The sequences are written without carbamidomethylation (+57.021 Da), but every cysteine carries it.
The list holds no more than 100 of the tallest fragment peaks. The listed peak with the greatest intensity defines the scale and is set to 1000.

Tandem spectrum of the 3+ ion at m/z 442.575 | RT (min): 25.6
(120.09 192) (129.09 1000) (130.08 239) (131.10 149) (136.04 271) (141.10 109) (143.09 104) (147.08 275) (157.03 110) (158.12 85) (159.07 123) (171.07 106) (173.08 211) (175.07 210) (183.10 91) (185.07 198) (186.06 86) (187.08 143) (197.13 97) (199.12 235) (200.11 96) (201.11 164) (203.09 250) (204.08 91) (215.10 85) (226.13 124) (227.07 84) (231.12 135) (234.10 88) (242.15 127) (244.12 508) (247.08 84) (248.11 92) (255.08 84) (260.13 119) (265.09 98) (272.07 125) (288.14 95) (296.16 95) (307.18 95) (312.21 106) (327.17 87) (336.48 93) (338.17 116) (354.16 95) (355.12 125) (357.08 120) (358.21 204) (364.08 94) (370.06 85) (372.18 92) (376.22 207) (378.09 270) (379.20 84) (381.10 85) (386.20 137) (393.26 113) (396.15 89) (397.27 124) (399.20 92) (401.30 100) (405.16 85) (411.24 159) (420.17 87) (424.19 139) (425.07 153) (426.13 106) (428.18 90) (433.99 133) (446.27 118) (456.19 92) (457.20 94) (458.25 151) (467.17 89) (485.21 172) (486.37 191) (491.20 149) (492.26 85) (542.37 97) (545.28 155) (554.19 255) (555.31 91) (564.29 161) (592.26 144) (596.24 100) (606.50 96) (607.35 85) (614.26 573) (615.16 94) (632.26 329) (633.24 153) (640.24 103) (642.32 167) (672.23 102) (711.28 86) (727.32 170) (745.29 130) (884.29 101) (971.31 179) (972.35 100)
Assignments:
* 129.09 = y1-H2O
* 147.08 = y1
* 242.15 = b2 or y2-H2O
* 260.13 = y2
* 397.27 = y3
* 486.37 = y8²⁺
* 640.24 = y5
* 884.29 = y7
* 971.31 = y8
* 972.35 = y8 M+1
ID: LKLSDENEHLK
Confidence: 99%
Modifications: none; Formula: C57H96N16O20; Calculated monoisotopic mass: 1324.6987 Da; Explained intensity: 16%; Cleavages seen: 6 of 10; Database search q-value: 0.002; Source protein: Uncharacterized protein (A0A913XQA7); Location: 2175-2185; Species: Exaiptasia diaphana

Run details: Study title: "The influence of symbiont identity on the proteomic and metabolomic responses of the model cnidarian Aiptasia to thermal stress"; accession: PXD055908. The sample originates from Exaiptasia diaphana. Digestion enzyme: trypsin. The measurements used Orbitrap Fusion Lumos as the mass spectrometer and HCD for fragmentation. Fragment tolerance: 0.5 m/z.